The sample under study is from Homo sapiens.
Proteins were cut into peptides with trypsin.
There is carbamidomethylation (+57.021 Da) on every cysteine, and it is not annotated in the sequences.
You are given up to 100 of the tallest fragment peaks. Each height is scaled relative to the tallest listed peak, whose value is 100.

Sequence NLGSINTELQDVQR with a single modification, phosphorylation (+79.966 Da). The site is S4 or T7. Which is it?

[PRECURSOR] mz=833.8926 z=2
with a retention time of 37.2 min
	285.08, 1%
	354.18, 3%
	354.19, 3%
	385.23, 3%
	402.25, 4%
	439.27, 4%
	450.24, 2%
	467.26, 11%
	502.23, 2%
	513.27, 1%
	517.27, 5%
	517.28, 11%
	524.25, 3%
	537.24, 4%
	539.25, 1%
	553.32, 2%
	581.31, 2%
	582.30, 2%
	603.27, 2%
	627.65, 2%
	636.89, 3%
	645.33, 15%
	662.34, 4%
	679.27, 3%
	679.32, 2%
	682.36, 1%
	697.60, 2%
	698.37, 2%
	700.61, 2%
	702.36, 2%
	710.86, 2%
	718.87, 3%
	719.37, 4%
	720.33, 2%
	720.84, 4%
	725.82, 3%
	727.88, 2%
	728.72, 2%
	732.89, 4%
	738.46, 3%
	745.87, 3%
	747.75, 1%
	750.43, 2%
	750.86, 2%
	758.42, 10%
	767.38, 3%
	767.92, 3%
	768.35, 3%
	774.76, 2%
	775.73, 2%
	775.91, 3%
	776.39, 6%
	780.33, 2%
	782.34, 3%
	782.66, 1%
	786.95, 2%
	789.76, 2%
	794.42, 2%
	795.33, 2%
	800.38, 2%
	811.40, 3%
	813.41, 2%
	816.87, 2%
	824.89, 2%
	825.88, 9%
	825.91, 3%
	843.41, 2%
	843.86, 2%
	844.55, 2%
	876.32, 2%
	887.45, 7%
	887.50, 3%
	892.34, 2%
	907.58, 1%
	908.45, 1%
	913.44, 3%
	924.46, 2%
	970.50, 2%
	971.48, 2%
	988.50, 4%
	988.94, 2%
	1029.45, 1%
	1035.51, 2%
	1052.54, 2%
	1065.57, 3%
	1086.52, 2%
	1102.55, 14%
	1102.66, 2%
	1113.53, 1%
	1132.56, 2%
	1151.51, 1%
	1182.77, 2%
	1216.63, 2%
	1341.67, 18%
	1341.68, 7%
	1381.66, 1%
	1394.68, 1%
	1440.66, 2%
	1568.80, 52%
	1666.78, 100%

Ion(s) b6 at 679.27, y8 at 988.50 and y9 at 1102.55: match for S4, no match for T7. The site is S4, that is, NLGS(+79.97)INTELQDVQR.

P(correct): 0.99
Marked peaks:
precursor 1666.78
y12-H3PO4 1341.67
y5 645.33
y9 1102.55
b5-H3PO4 467.26
y6 758.42
y7 887.45
y4 517.27
y8 988.50
y3 402.25
y13-NH3++ 768.35
b8-H3PO4 811.40
b6 679.27
b4-H3PO4 354.18
y8-H2O 970.50
b7 780.33
precursor-H2O++ 824.89
b6-H3PO4 581.31
y12++ 720.33
b9-H3PO4 924.46
y13-H3PO4++ 727.88
y8-NH3 971.48
b10-H3PO4 1052.54
b8-NH3 892.34
b13-H3PO4 1394.68
b7-H3PO4 682.36